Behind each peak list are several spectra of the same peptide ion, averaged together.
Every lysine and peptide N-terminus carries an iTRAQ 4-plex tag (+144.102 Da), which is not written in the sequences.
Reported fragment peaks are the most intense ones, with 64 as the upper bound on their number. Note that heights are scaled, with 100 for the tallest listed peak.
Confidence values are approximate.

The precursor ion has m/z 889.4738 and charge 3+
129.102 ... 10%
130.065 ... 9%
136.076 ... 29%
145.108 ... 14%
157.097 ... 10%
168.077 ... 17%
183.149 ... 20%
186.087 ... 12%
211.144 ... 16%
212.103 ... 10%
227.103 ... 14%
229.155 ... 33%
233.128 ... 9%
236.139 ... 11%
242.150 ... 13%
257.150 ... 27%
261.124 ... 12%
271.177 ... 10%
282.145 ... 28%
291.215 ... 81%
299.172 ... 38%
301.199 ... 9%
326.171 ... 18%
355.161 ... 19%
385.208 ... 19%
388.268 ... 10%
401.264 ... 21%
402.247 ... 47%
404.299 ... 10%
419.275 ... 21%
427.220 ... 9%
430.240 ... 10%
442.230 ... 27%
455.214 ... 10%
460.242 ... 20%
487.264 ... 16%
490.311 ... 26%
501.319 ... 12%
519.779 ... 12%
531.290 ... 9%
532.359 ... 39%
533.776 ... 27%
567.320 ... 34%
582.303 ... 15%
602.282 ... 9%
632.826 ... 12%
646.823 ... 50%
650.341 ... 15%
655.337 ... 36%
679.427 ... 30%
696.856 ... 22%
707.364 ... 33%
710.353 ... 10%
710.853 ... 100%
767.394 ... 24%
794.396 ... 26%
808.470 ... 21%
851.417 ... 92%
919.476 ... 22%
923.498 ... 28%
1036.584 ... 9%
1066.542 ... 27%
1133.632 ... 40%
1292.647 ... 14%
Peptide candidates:
1. INDRFEFPEQLPLDEFLQK - confident, 99%
PTMs: only the fixed ones
Formula: C118[13C]6H188N28[15N]2O35
Cleavages seen: 14 of 18
Order taken from the database: I1-D3, R4-E6
Fragment matches:
129.102 ... 10% ?
130.065 ... 9% ?
136.076 ... 29% ?
145.108 ... 14% tag ion
157.097 ... 10% ?
168.077 ... 17% ?
183.149 ... 20% internal-LP-CO
186.087 ... 12% ?
211.144 ... 16% internal-LP
212.103 ... 10% ?
227.103 ... 14% internal-PE
229.155 ... 33% ?
233.128 ... 9% ?
236.139 ... 11% ?
242.150 ... 13% internal-QL
257.150 ... 27% ?
261.124 ... 12% ?
271.177 ... 10% ?
282.145 ... 28% ?
291.215 ... 81% y1
299.172 ... 38% ?
301.199 ... 9% ?
326.171 ... 18% internal-PLD
355.161 ... 19% internal-PEQ
385.208 ... 19% ?
388.268 ... 10% ?
401.264 ... 21% y2-H2O
402.247 ... 47% y2-NH3
404.299 ... 10% ?
419.275 ... 21% y2
427.220 ... 9% ?
430.240 ... 10% ?
442.230 ... 27% ?
455.214 ... 10% internal-PLDE
460.242 ... 20% b6^2+
487.264 ... 16% b3
490.311 ... 26% ?
501.319 ... 12% ?
519.779 ... 12% ?
531.290 ... 9% ?
532.359 ... 39% y3
533.776 ... 27% b7^2+
567.320 ... 34% y8^2+
582.303 ... 15% b8^2+
602.282 ... 9% internal-PLDEF
632.826 ... 12% ?
646.823 ... 50% b9^2+
650.341 ... 15% ?
655.337 ... 36% ?
679.427 ... 30% y4
696.856 ... 22% ?
707.364 ... 33% ?
710.353 ... 10% ?
710.853 ... 100% b10^2+
767.394 ... 24% b11^2+
794.396 ... 26% ?
808.470 ... 21% y5
851.417 ... 92% ?
919.476 ... 22% b6
923.498 ... 28% y6
1036.584 ... 9% y7
1066.542 ... 27% b7
1133.632 ... 40% y8
1292.647 ... 14% b9

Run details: The sample comes from Plasmodium falciparum. Fragmentation used: HCD.